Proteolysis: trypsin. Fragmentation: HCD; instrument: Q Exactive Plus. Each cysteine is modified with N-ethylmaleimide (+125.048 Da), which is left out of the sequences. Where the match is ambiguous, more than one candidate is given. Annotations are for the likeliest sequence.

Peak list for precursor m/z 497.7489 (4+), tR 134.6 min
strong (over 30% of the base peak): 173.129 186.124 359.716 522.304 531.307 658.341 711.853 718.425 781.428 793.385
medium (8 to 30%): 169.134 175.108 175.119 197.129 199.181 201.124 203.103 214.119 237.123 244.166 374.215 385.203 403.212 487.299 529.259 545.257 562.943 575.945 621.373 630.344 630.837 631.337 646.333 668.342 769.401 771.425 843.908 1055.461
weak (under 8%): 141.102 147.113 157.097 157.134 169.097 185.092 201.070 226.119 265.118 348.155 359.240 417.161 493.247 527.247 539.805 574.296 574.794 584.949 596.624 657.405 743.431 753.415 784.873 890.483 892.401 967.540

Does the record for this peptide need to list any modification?
The answer is no.

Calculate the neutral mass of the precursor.
1986.966 Da, where the mass equals 4 times (m/z − 1.00728).

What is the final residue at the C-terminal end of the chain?
That is arginine (R).

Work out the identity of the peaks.
175.119 y1, 531.307 y4, 646.333 y5, 711.853 y11(2+), 843.908 y13(2+), 562.943 y13(3+), 596.624 y14(3+), 201.124 b2, 793.385 b13(2+), 529.259 b13(3+), 385.203 y3-H2O, 784.873 b13-NH3(2+), 173.129 a2, 493.247 prec-H2O(4+)

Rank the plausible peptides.
SLTTYMNDRIFDKPMR
Certainty: 0.99
Probable second peptide in the scan: KTGEEILPVYLAR, 3+, precursor 496.95. Ions: 359.240 y3, 522.304 y4, 545.257 b5, 621.373 y5, 658.341 b6, 718.425 y6, 771.425 b7, 967.540 b9